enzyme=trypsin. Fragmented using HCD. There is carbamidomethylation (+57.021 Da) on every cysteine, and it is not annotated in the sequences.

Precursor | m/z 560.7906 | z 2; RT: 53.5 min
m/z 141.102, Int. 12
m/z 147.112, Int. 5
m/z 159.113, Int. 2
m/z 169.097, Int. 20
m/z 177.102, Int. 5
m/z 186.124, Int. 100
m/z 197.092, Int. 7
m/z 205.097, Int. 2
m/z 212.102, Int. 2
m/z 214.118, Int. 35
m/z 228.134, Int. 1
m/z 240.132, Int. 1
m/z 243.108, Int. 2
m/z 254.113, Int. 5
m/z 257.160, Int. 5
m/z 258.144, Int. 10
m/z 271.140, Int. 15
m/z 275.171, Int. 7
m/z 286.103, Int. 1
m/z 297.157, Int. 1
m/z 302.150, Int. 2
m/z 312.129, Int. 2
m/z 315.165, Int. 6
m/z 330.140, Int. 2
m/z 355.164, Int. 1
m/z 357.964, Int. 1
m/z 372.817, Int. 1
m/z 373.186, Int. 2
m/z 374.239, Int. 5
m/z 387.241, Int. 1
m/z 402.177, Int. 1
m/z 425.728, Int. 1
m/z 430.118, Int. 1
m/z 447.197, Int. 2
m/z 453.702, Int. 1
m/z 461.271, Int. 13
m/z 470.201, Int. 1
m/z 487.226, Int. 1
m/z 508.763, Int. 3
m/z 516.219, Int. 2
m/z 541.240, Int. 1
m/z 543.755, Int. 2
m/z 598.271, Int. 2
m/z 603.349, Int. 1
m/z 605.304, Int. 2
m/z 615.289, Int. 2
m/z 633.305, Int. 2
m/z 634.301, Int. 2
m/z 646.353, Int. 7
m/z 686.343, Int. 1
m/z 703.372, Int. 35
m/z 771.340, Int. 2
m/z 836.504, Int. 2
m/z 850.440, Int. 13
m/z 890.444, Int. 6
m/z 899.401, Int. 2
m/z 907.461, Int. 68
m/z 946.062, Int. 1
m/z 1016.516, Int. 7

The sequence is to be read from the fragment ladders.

A neutral mass of 1119.567 Da follows from the precursor at m/z 560.7906 with charge 2+.

Reading from the C-terminal end, the y series starts at water plus a proton (19.018):
y1 147.112: +128.094 = K
y2 275.171: +128.059 = Q
y3 374.239: +99.068 = V
y4 461.271: +87.032 = S
y6 646.353: +185.082 = a gap (could be A + N, or G + Q, in either order)
y7 703.372: +57.019 = G
y8 850.440: +147.068 = F
y9 907.461: +57.021 = G
Subtract the last y ion from the whole peptide (MH+): 213.11 = a gap (could be G + R, or N + V, in either order)

b ions: N-terminus first, starting mass one proton (1.007):
b2 214.118: +213.111 = a gap (could be G + R, or N + V, in either order)
b3 271.140: +57.022 = G

The steps fix {213.111}GFG{185.082}SVQK, where a mass stands for residues that they leave open.

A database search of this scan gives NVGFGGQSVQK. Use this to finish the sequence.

NV weighs 213.111, for the gap of 213.111.
GQ weighs 185.080, for the gap of 185.082.
Calculated mass 1119.567 Da; observed 1119.567 Da.

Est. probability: 0.99
Fragment annotation: 147.112 y1, 177.102 internal-GF-28, 186.124 a2, 197.092 b2-17, 205.097 internal-GF, 214.118 b2, 228.134 internal-VQ, 243.108 internal-GGQ, 254.113 b3-17, 257.160 y2-18, 258.144 y2-17, 271.140 b3, 275.171 y2, 315.165 y6-17^2, 330.140 internal-GGQS, 374.239 y3, 425.728 y8^2, 461.271 y4, 646.353 y6, 686.343 y7-17, 703.372 y7, 850.440 y8, 907.461 y9